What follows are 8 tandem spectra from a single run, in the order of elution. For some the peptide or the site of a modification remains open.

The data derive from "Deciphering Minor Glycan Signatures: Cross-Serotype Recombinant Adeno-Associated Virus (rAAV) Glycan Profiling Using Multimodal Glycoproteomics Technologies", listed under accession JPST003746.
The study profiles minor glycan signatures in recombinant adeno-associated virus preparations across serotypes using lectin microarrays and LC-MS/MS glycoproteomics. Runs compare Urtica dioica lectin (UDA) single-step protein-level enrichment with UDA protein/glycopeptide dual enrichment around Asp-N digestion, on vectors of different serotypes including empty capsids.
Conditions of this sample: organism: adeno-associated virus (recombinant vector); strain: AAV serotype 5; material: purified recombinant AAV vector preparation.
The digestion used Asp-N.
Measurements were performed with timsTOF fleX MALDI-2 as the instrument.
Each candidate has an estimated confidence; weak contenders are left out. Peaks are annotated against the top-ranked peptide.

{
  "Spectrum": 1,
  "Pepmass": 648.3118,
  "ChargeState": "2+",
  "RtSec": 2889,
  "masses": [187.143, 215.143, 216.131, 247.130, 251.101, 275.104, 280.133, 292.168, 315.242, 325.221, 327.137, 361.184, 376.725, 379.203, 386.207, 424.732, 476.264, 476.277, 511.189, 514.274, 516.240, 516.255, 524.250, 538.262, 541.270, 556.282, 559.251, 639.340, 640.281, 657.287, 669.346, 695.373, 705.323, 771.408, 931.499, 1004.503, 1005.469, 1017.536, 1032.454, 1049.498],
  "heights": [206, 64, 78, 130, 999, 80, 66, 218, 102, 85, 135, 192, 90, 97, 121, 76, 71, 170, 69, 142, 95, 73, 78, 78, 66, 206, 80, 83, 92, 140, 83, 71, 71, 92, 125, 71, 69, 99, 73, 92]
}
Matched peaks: 247.130 y2 +ID | 476.277 y4 +KT | 639.340 y5 +Y | 1017.536 y8 +SKY | 657.287 b5 | 1049.498 b8 +YKT | 1032.454 b8-NH3 | 516.240 b8-H2O++ | 251.101 a2 | 379.203 int. YSK | 556.282 int. YYKT
Candidate: DYSKYYKTID - strong, 90%

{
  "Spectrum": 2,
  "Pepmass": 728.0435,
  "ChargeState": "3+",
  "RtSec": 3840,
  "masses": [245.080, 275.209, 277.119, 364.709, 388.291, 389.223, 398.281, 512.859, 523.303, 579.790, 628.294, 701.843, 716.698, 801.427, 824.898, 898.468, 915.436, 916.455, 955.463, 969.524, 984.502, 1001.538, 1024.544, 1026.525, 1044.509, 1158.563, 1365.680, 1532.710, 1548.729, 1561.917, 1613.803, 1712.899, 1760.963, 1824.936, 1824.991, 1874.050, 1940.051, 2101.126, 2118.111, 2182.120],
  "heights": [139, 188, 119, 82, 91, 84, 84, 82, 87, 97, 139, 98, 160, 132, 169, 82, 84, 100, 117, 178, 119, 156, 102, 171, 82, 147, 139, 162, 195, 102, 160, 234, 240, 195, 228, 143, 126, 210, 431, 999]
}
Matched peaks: 275.209 y2 +KK | 388.291 y3 +L | 1024.544 y8 | 1824.936 y15 | 969.524 y16++ +I | 245.080 b2 +DE | 1158.563 b10 | 579.790 b10++ | 1548.729 b13 +NEF | 1760.963 y15-CH4SO | 1874.050 y16-CH4SO | 628.294 b11-NH3++ | 2182.120 precursor | 389.223 int. M(+15.99)LK
Candidate: DEINKRTTAENEFVM(+15.99)LKK - strong, 90%

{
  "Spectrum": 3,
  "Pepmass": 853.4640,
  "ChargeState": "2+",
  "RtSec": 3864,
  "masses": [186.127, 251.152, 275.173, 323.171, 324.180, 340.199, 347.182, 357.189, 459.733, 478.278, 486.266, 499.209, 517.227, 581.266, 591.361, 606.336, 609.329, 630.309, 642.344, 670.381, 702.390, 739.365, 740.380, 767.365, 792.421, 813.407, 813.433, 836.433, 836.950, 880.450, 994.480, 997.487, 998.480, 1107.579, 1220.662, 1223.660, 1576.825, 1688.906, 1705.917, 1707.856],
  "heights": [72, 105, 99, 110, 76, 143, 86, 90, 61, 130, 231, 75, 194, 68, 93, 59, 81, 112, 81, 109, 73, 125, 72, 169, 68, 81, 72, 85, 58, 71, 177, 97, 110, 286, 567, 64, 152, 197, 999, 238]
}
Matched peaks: 275.173 y2 +KQ | 486.266 y4 +PN | 517.227 b5 | 630.309 b6 +L | 767.365 b7 +H | 880.450 b8 +I | 1107.579 b10 +NL | 1220.662 b11 +I | 499.209 b5-H2O | 1705.917 precursor | 340.199 int. PNK | 478.278 int. LHIN
Candidate: DSGKELHINLIPNKQ - very strong, 99%

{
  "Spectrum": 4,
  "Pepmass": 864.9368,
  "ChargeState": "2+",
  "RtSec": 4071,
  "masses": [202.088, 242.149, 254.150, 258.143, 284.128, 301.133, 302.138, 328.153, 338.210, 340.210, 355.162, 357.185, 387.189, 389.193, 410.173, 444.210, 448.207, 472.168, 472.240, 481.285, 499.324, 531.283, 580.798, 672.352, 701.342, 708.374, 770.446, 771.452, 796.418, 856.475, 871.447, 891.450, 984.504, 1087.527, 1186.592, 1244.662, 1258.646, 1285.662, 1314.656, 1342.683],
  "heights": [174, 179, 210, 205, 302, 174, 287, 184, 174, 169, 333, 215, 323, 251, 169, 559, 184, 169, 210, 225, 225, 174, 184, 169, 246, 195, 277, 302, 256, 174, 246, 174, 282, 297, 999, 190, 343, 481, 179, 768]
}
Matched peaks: 387.189 y4 | 444.210 y5 +G | 796.418 y9 | 1314.656 y14 | 302.138 b3 +DVS | 472.240 b5 +IG | 1087.527 b11 | 1186.592 b12 +V | 1285.662 b13 +V | 1342.683 b14 +G | 284.128 b3-H2O | 254.150 int. PGV | 258.143 int. SIG | 355.162 int. GPAE | 448.207 int. GIKC[+45.9877]
Candidate: DVSIGIKC[+45.9877]APGVVGPAEA - strong, 90%

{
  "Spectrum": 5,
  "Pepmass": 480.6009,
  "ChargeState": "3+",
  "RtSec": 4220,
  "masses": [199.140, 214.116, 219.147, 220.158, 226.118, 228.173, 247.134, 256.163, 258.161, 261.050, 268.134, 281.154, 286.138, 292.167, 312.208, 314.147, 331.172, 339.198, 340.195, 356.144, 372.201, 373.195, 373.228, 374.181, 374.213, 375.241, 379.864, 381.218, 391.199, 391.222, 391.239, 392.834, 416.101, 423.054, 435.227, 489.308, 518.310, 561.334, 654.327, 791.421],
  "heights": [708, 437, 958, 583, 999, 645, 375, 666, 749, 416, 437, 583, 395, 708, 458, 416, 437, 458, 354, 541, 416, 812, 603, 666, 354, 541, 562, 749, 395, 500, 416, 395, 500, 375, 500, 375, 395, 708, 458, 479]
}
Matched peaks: 391.199 b3 +DKF | 374.213 y6-NH3++ | 226.118 b2-H2O
Candidate: DKFVEGLYKVEL - weak, 60%

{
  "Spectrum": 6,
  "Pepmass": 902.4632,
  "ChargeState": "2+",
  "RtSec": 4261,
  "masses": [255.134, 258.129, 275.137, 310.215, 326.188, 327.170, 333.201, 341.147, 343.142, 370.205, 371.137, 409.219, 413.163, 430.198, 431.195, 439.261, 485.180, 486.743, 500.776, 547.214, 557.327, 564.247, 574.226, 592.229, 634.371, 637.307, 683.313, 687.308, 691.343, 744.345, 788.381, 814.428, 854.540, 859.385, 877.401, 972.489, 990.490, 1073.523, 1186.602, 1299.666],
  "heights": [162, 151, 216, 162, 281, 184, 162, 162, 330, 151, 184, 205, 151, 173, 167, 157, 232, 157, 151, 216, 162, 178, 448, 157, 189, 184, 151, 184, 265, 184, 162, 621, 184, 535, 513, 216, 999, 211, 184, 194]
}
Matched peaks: 275.137 y3 +QAG | 814.428 y8 | 592.229 b7 | 877.401 b10 +LTA | 990.490 b11 +L | 1186.602 b13 +PV | 574.226 b7-H2O | 687.308 b8-H2O | 859.385 b10-H2O | 972.489 b11-H2O
Candidate: DAFGGGSLTALPVIETQAG - strong, 90%

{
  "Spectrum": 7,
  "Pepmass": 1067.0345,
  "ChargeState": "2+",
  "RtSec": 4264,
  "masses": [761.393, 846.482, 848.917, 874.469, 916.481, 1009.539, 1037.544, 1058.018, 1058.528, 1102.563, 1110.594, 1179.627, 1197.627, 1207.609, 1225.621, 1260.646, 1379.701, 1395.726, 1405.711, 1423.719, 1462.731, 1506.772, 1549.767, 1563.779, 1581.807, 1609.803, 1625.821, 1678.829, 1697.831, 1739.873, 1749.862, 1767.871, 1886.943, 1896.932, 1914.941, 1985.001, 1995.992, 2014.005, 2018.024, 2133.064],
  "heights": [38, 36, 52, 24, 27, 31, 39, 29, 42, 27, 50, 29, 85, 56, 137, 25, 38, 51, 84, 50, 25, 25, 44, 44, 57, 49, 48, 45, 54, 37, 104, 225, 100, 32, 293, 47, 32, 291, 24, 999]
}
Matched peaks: 1625.821 y14 | 2018.024 y17 +TYK | 761.393 b6 | 874.469 b7 +I | 1037.544 b8 +Y | 1225.621 b10 +TS | 1423.719 b12 +PT | 1609.803 b13 +W | 848.917 b14++ +S | 1767.871 b15 +A | 1914.941 b16 +F | 2014.005 b17 +V | 1207.609 b10-H2O | 1405.711 b12-H2O | 1678.829 b14-H2O | 1749.862 b15-H2O | 1896.932 b16-H2O | 1995.992 b17-H2O | 846.482 a7 | 1009.539 a8 | 1197.627 a10 | 1395.726 a12 | 1581.807 a13 | 1739.873 a15 | 1886.943 a16 | 1058.018 precursor-H2O++ | 1058.528 precursor-NH3++ | 2133.064 precursor
Candidate: DTYKPRIYTSPTWSAFVT - very strong, 99%

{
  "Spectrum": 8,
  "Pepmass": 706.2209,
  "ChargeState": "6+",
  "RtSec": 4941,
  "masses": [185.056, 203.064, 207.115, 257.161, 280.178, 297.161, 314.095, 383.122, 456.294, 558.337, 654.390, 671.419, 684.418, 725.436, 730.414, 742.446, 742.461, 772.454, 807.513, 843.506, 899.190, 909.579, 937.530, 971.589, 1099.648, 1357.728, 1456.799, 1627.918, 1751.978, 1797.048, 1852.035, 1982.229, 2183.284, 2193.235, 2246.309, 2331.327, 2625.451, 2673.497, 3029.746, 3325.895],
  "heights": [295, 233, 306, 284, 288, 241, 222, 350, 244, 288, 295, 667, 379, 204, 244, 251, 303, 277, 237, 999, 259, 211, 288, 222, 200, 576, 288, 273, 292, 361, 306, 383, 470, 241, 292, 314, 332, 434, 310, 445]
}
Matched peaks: 671.419 y6 | 742.461 y7 +A | 843.506 y8 +T | 971.589 y9 +K | 1099.648 y11 +GA | 1357.728 y13 +EE | 1456.799 y14 +V | 899.190 y25+++ | 3325.895 y31 | 456.294 y4-NH3 | 654.390 y6-NH3 | 725.436 y7-NH3 | 1797.048 y34-NH3++ | 314.095 b3-H2O | 203.064 a2 | 257.161 int. GKA
Candidate: DDTSFGGNLGKAVFQAKKRVLEPFGLVEEGAKTAPTGKRI - weak, 60%